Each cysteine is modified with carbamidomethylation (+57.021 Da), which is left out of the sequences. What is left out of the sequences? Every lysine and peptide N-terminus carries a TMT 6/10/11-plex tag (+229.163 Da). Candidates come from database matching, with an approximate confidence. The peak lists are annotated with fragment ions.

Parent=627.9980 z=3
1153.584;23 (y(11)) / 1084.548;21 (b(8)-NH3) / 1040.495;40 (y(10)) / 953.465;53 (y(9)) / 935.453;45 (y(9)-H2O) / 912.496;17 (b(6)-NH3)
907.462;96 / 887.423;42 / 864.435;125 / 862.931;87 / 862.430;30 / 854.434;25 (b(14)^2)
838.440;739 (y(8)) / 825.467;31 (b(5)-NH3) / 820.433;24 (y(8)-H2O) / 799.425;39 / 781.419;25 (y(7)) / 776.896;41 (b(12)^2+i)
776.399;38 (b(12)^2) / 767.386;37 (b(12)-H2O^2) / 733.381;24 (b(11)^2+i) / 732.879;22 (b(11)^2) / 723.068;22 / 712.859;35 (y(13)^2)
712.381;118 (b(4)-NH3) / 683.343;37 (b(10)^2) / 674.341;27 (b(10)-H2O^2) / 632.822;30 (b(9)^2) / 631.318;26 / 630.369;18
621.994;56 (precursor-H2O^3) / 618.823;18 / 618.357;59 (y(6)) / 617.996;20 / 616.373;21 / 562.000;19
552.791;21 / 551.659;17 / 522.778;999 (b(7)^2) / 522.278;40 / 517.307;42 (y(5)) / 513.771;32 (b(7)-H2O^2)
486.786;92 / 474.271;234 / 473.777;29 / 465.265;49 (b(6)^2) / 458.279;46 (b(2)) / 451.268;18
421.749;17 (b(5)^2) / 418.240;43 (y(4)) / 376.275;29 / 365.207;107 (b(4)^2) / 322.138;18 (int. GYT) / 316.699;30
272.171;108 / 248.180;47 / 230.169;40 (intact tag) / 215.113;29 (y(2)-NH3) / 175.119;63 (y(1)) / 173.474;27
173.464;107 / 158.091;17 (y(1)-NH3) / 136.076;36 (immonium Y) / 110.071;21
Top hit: LDRDLSN[Deamidated]GYTVSVGR [99%]
Modifications: deamidation on N7 | Elemental formula: C77[13C]4H133N22[15N]O28 | Monoisotopic mass: 1880.9795 Da | Backbone bonds with an ion: 11 of 14 | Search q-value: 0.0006

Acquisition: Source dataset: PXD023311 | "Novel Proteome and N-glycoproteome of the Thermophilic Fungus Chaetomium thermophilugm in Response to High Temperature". Sample from Thermochaetoides thermophila. Sample conditions: strain: CGMCC 3.17990; material: mycelium; medium: CCM medium; time: 3 days growth; temperature: 30, 50 and 55 °C mixed in one TMT set; fraction: 16. The digestion used trypsin. Mass spectrometer Q Exactive Plus, fragmentation HCD.